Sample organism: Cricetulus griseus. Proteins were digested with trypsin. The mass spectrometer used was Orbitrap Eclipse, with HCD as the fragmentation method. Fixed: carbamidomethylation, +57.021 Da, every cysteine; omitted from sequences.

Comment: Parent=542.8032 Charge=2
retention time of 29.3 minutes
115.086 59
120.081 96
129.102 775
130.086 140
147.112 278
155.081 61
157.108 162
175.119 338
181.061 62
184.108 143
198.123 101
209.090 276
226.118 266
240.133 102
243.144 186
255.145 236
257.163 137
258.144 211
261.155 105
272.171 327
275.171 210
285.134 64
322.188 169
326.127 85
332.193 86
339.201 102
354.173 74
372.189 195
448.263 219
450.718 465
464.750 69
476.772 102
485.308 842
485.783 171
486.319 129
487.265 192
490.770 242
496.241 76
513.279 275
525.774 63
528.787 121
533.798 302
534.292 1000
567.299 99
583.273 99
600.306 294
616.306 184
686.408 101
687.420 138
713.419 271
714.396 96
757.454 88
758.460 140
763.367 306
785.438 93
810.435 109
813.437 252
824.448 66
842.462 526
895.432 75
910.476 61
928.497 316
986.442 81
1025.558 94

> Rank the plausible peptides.
RPANQFVPR, 99%

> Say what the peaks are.
175.119 = y1, 272.171 = y2, 928.497 = y8, 464.750 = y8 2+, 567.299 = b5, 813.437 = b7, 910.476 = b8, 157.108 = y1-H2O, 255.145 = y2-NH3, 372.189 = y6-NH3 2+, 785.438 = a7, 533.798 = prec-H2O 2+, 534.292 = prec-NH3 2+, 120.081 = Imm-F
Probable second peptide in the scan: MGHAGAIIAGGK [z=2] - 147.112 = y1, 261.155 = y3, 326.127 = b3, 332.193 = y4, 757.454 = y9